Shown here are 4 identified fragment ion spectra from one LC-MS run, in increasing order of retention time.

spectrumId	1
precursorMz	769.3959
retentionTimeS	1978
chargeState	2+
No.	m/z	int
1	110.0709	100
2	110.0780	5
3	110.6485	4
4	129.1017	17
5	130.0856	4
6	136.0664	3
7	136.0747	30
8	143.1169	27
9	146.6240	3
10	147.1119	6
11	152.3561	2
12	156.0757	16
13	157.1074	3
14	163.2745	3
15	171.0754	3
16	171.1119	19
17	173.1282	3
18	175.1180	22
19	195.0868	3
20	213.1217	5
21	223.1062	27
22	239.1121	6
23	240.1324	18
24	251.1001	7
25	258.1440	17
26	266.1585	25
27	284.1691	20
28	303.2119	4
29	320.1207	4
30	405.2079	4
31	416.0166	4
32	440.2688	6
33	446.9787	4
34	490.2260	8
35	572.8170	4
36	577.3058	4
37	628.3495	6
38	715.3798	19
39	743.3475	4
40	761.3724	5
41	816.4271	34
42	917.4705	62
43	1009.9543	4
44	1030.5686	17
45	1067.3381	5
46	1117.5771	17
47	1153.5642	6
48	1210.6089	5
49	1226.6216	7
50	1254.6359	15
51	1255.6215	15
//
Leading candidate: GLSYSLTTSSTHKR
Confidence: 99%
Matched peaks: 110.0709 = imm H | 136.0747 = imm Y | 143.1169 = a2 | 157.1074 = y1-H2O | 171.1119 = b2 | 175.1180 = y1 | 223.1062 = internal SY-CO | 239.1121 = internal TH | 240.1324 = b3-H2O | 251.1001 = internal SY | 258.1440 = b3 | 266.1585 = internal HK | 303.2119 = y2 | 440.2688 = y3 | 490.2260 = b5-H2O | 628.3495 = y5 | 715.3798 = y6 | 816.4271 = y7 | 917.4705 = y8

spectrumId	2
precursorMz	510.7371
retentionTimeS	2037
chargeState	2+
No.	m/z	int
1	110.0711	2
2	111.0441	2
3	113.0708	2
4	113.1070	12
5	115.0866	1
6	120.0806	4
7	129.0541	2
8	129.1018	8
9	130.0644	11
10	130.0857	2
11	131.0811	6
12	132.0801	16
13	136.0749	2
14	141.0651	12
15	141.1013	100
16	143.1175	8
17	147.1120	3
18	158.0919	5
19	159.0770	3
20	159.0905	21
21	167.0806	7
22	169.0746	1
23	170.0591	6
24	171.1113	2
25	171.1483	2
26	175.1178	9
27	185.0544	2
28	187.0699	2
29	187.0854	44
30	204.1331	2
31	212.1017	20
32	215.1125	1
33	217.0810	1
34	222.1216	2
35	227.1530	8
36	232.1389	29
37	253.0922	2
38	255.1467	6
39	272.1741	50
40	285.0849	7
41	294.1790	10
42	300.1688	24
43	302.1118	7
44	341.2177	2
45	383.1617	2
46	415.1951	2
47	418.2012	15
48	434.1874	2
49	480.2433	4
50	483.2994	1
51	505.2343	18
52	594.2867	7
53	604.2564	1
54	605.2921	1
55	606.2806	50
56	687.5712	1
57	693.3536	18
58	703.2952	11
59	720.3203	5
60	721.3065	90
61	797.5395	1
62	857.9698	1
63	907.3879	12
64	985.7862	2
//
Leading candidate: LWDTSGQ[Deamidated]GR
Confidence: 99%
Matched peaks: 158.0919 = y1-NH3 | 159.0770 = internal GQ[Deamidated]-CO | 159.0905 = imm W | 175.1178 = y1 | 187.0699 = internal GQ[Deamidated] | 215.1125 = y2-NH3 | 217.0810 = internal DT | 232.1389 = y2 | 272.1741 = a2 | 300.1688 = b2 | 302.1118 = internal WD | 415.1951 = b3 | 418.2012 = y4 | 505.2343 = y5 | 606.2806 = y6 | 703.2952 = y7-H2O | 721.3065 = y7 | 907.3879 = y8

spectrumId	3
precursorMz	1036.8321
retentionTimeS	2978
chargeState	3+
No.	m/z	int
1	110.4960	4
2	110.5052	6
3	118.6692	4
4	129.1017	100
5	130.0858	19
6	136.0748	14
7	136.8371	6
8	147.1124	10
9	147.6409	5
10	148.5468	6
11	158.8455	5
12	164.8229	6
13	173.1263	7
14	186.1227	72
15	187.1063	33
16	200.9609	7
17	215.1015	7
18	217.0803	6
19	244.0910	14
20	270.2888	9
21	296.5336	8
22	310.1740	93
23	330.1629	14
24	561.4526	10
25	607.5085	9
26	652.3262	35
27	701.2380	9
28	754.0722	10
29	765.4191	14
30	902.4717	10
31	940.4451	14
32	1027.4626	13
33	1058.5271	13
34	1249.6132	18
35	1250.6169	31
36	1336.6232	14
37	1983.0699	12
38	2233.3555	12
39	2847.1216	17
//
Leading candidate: DVGKSEILESLQDGTAESPYSHLGGIDYK
Confidence: 90%
Matched peaks: 129.1017 = y1-H2O | 130.0858 = y1-NH3 | 136.0748 = imm Y | 147.1124 = y1 | 187.1063 = a2 | 215.1015 = b2 | 310.1740 = y2 | 330.1629 = internal SEI | 652.3262 = y6 | 765.4191 = y7 | 902.4717 = y8 | 1058.5271 = b10 | 1249.6132 = y11

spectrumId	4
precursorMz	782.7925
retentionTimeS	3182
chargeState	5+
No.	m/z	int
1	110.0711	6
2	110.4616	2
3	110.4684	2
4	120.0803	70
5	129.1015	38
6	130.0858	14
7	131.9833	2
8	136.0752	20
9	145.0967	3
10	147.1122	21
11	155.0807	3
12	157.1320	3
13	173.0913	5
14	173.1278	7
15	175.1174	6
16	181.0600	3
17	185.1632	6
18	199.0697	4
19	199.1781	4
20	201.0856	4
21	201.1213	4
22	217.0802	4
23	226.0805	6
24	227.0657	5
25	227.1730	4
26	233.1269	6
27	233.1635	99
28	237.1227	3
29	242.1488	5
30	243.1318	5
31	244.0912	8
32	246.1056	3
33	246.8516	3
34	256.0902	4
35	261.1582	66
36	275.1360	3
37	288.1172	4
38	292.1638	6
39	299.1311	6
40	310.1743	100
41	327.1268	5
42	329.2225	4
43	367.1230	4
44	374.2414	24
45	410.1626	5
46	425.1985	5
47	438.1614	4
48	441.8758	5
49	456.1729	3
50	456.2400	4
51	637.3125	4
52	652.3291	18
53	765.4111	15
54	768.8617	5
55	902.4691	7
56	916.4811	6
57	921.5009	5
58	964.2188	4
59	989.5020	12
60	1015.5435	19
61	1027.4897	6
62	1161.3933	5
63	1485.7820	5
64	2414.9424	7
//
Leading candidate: FLLVGDRDVGKSEILESLQDGTAESPYSHLGGIDYK selected as M+1
Confidence: 90%
Matched peaks: 110.0711 = imm H | 120.0803 = imm F | 129.1015 = y1-H2O | 130.0858 = y1-NH3 | 136.0752 = imm Y | 145.0967 = internal TA-CO | 147.1122 = y1 | 155.0807 = internal TA-H2O | 173.0913 = internal TA | 173.1278 = internal SL-CO | 199.0697 = internal SE-H2O | 199.1781 = internal LL-CO | 201.0856 = internal AE | 201.1213 = internal SL | 217.0802 = internal SE | 227.1730 = internal LL | 233.1635 = a2 | 242.1488 = internal LQ | 243.1318 = internal EI | 244.0912 = internal QD | 261.1582 = b2 | 288.1172 = internal AES | 292.1638 = y2-H2O | 310.1743 = y2 | 374.2414 = b3 | 425.1985 = y3 | 652.3291 = y6 | 765.4111 = y7 | 768.8617 = y14(2+) | 902.4691 = y8 | 916.4811 = b8 | 989.5020 = y9 | 1015.5435 = b9

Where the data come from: Biological source: Homo sapiens. Peptides were produced with trypsin as the protease. Ion dissociation was performed by HCD.